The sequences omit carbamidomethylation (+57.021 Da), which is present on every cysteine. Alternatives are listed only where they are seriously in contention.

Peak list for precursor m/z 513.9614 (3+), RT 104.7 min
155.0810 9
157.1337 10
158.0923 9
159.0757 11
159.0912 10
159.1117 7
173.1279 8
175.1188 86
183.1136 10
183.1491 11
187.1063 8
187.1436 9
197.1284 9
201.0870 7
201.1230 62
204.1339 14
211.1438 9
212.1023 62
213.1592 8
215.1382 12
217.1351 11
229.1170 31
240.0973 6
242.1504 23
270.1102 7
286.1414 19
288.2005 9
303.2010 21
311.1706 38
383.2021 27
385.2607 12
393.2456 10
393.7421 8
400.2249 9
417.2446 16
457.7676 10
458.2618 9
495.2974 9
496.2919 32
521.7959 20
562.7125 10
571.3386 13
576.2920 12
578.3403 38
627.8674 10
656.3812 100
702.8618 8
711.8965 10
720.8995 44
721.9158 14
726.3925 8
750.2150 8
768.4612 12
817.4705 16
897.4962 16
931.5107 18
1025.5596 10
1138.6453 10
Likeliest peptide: VEGVLQEMLRPIR
Reliability: 99%
Could also be: none close
Mods: none; Molecular formula: C67H118N20O19S; Calculated mass: 1538.8603 Da; Error: +1.4 ppm; Share of listed intensity explained: 54%; Taxon: Cupriavidus metallidurans; Observed mass: 1538.862 Da; Residues whose order the peaks leave open: M8-R10
Matched peaks:
155.0810 9 ?
157.1337 10 ?
158.0923 9 y1-17
159.0757 11 ?
159.0912 10 ?
159.1117 7 ?
173.1279 8 ?
175.1188 86 y1
183.1136 10 ?
183.1491 11 PI-28 internal
187.1063 8 ?
187.1436 9 ?
197.1284 9 ?
201.0870 7 ?
201.1230 62 a2
204.1339 14 ?
211.1438 9 PI internal
212.1023 62 ?
213.1592 8 VL internal
215.1382 12 ?
217.1351 11 ?
229.1170 31 b2
240.0973 6 ?
242.1504 23 LQ internal
270.1102 7 ?
286.1414 19 b3
288.2005 9 y2
303.2010 21 ?
311.1706 38 ?
383.2021 27 ?
385.2607 12 y3
393.2456 10 y6(2+)
393.7421 8 ?
400.2249 9 ?
417.2446 16 ?
457.7676 10 y7(2+)
458.2618 9 ?
495.2974 9 ?
496.2919 32 ?
521.7959 20 y8(2+)
562.7125 10 ?
571.3386 13 ?
576.2920 12 ?
578.3403 38 y9(2+)
627.8674 10 y10(2+)
656.3812 100 y11(2+)
702.8618 8 ?
711.8965 10 y12-18(2+)
720.8995 44 y12(2+)
721.9158 14 ?
726.3925 8 ?
750.2150 8 ?
768.4612 12 y6-17
817.4705 16 ?
897.4962 16 y7-17
931.5107 18 ?
1025.5596 10 y8-17
1138.6453 10 y9-17

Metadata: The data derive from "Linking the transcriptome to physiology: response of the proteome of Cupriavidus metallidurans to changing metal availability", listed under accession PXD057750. Sampled organism(s): Cupriavidus metallidurans CH34. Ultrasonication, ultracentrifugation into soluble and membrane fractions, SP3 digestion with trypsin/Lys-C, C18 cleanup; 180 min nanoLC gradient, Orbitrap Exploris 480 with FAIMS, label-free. Recorded for this sample: medium: Tris-buffered mineral salt medium with sodium gluconate. Peptides were produced with trypsin as the protease. Peptides were fragmented with HCD and the spectra were recorded on Orbitrap Exploris 480.